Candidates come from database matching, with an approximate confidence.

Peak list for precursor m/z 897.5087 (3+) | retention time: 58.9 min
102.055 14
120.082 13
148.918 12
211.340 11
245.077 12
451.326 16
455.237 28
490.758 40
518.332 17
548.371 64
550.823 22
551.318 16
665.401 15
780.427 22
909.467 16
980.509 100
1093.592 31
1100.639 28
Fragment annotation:
  451.326 y1 +K(tmtpro)
  548.371 y2 +P
  1100.639 y7
  550.823 y7^2+
  518.332 b2 +(tmtpro)-NV
  665.401 b3 +F
  780.427 b4 +D
  909.467 b5 +E
  980.509 b6 +A
  1093.592 b7 +I
  102.055 E immonium
  120.082 F immonium
Plausible peptides:
  (tmtpro)-NVFDEAILAALEPPETQPK(tmtpro) 0.99
PTMs: a TMTpro tag on the N-terminus and a TMTpro tag on K19
Mass error: +8.1 ppm
Bonds covered: 9 of 18
From protein: Isoform 1 of Cell division control protein 42 homolog (Cdc42, P60766-1)
Species: Mus musculus
Observed mass: 2689.504 Da

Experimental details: Species sampled: Mus musculus. Recorded for this sample: material: medial prefrontal cortex. The digest was prepared with trypsin. The experiment used Orbitrap Fusion Lumos as its mass spectrometer.